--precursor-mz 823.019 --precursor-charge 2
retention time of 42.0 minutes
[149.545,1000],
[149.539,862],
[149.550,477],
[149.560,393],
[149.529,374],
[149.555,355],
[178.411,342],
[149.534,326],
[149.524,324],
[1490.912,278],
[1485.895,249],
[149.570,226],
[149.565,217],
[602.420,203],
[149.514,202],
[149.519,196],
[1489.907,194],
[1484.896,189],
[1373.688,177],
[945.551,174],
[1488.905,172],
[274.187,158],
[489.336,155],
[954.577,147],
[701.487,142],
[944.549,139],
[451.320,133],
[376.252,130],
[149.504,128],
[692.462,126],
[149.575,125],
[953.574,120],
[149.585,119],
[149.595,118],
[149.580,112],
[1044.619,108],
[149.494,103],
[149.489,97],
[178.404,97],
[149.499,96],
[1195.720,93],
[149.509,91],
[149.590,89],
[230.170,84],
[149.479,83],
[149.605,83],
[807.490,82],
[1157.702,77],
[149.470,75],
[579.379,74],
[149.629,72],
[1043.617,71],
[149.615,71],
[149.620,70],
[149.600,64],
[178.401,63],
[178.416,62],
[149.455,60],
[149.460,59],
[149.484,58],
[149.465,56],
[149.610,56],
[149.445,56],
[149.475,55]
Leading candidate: (tmtpro)-ALLVHDLQK(tmtpro)
Est. probability: 90%
Modified residues: a TMTpro tag on the N-terminus and a TMTpro tag on K9 | Chemical formula: C63[13C]14H131N15[15N]4O19 | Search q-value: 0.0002 | Organism: Homo sapiens | Residues the ladder does not order: none
Interpreted peaks:
[149.545,1000] unassigned,
[149.539,862] unassigned,
[149.550,477] unassigned,
[149.560,393] unassigned,
[149.529,374] unassigned,
[149.555,355] unassigned,
[178.411,342] unassigned,
[149.534,326] unassigned,
[149.524,324] unassigned,
[1490.912,278] unassigned,
[1485.895,249] unassigned,
[149.570,226] unassigned,
[149.565,217] unassigned,
[602.420,203] b3,
[149.514,202] unassigned,
[149.519,196] unassigned,
[1489.907,194] unassigned,
[1484.896,189] unassigned,
[1373.688,177] unassigned,
[945.551,174] unassigned,
[1488.905,172] unassigned,
[274.187,158] unassigned,
[489.336,155] b2,
[954.577,147] unassigned,
[701.487,142] b4,
[944.549,139] y5,
[451.320,133] y1,
[376.252,130] b1,
[149.504,128] unassigned,
[692.462,126] y3,
[149.575,125] unassigned,
[953.574,120] b6,
[149.585,119] unassigned,
[149.595,118] unassigned,
[149.580,112] unassigned,
[1044.619,108] unassigned,
[149.494,103] unassigned,
[149.489,97] unassigned,
[178.404,97] unassigned,
[149.499,96] unassigned,
[1195.720,93] unassigned,
[149.509,91] unassigned,
[149.590,89] unassigned,
[230.170,84] unassigned,
[149.479,83] unassigned,
[149.605,83] unassigned,
[807.490,82] y4,
[1157.702,77] unassigned,
[149.470,75] unassigned,
[579.379,74] y2,
[149.629,72] unassigned,
[1043.617,71] y6,
[149.615,71] unassigned,
[149.620,70] unassigned,
[149.600,64] unassigned,
[178.401,63] unassigned,
[178.416,62] unassigned,
[149.455,60] unassigned,
[149.460,59] unassigned,
[149.484,58] unassigned,
[149.465,56] unassigned,
[149.610,56] unassigned,
[149.445,56] unassigned,
[149.475,55] unassigned

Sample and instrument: Organism(s): Homo sapiens. Conditions of this sample: strain: HCT116; material: cell lysate; extract: soluble fraction after 48-58 °C heat gradient; multiplexed treatments: water control, O-acetyl-ADP-ribose, ADP-ribose, nicotinamide, NAD, AMP (1 mM each). Digest: trypsin. The measurements used Orbitrap Fusion Lumos as the mass spectrometer and HCD for fragmentation.